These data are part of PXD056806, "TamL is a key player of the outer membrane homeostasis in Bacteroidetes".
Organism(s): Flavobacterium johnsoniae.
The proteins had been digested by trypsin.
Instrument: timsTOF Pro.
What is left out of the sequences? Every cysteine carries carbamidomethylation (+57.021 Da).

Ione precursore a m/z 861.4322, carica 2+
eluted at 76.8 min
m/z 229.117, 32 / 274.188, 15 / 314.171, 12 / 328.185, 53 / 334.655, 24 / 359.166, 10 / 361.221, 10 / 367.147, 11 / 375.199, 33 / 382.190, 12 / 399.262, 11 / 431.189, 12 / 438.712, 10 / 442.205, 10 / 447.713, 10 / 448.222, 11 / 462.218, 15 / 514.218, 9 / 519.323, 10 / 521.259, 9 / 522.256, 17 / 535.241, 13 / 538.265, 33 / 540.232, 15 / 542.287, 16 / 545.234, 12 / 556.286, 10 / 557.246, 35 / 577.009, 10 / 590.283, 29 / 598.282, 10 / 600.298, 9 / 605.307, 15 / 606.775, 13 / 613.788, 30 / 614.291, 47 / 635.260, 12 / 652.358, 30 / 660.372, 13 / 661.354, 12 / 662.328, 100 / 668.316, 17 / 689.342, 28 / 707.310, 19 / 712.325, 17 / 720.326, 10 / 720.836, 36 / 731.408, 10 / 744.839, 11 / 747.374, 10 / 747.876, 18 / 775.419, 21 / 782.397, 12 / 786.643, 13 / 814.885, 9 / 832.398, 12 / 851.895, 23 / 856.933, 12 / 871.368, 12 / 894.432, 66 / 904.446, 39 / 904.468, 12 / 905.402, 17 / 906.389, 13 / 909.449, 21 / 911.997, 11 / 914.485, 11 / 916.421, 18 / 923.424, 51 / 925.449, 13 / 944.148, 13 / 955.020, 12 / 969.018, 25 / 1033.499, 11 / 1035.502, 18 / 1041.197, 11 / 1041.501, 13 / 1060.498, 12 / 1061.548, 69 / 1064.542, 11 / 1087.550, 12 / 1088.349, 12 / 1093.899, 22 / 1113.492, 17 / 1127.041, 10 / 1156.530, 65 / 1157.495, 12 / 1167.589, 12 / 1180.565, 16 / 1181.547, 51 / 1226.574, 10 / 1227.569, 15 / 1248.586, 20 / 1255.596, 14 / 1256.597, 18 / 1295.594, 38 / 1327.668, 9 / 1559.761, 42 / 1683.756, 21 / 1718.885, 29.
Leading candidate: VEVVDFEELGMEAVR, probability 90%
Molecular formula: C75H120N18O26S | Mass error: +9.1 ppm | Explained intensity: 22% | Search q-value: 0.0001 | Measured neutral mass: 1720.850 Da | Stretches of unproven order: V1-E2, E12-A13, V14-R15
What each peak is: {"274.188": "y2", "605.307": "y5", "662.328": "y6", "775.419": "y7", "904.446": "y8", "1033.499": "y9", "1180.565": "y10", "1295.594": "y11", "747.374": "y13(2+)", "229.117": "b2", "328.185": "b3", "542.287": "b5", "689.342": "b6", "1248.586": "b11", "661.354": "a6", "314.171": "internal-VVD"}